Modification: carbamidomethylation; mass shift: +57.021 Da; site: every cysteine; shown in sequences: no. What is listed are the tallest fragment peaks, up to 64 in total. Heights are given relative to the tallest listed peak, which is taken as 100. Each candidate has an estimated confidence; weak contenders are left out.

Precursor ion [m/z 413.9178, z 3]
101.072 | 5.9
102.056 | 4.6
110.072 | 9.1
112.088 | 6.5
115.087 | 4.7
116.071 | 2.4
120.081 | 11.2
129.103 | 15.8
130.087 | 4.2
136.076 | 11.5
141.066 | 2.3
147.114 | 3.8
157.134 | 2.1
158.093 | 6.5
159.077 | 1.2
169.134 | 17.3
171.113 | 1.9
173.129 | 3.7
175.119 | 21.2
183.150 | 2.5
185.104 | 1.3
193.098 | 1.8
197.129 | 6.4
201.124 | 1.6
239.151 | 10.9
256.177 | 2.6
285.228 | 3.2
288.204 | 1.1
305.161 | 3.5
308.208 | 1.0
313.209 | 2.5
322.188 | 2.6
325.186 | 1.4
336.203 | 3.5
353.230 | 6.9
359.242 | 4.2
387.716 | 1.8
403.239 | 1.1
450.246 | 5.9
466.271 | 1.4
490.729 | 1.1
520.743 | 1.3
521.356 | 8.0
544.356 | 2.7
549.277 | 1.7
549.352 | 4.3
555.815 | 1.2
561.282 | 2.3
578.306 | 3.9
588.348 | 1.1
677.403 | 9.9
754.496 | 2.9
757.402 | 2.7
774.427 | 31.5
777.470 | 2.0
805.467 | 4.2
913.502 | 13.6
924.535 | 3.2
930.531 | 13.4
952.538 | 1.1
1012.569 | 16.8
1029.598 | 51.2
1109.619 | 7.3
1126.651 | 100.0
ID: IPVRPVQQFR
Confidence: probable
Other candidates: VPIRPVQQFR - outside chance
Molecular formula: C57H94N18O13 | Calculated mass: 1238.7248 Da | Precursor error: +5.5 ppm | Share of listed intensity explained: 71% | Bond coverage: 8 of 9 | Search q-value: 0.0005 | Residues the ladder does not order: P5-V6
Peak assignments (best match):
m/z 175.119: y1
m/z 322.188: y2
m/z 450.246: y3
m/z 578.306: y4
m/z 774.427: y6
m/z 387.716: y6^2
m/z 930.531: y7
m/z 1029.598: y8
m/z 1126.651: y9
m/z 158.093: y1-17
m/z 305.161: y2-17
m/z 561.282: y4-17
m/z 757.402: y6-17
m/z 913.502: y7-17
m/z 1012.569: y8-17
m/z 1109.619: y9-17
m/z 183.150: a2
m/z 169.134: internal-PV-28
m/z 197.129: internal-PV
m/z 256.177: internal-VR
m/z 325.186: internal-PVQ
m/z 353.230: internal-PVR
m/z 549.352: internal-PVRPV
m/z 101.072: Q immonium
m/z 112.088: R-17 immonium
m/z 120.081: F immonium

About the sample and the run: Protease used: trypsin. Recorded on Q Exactive.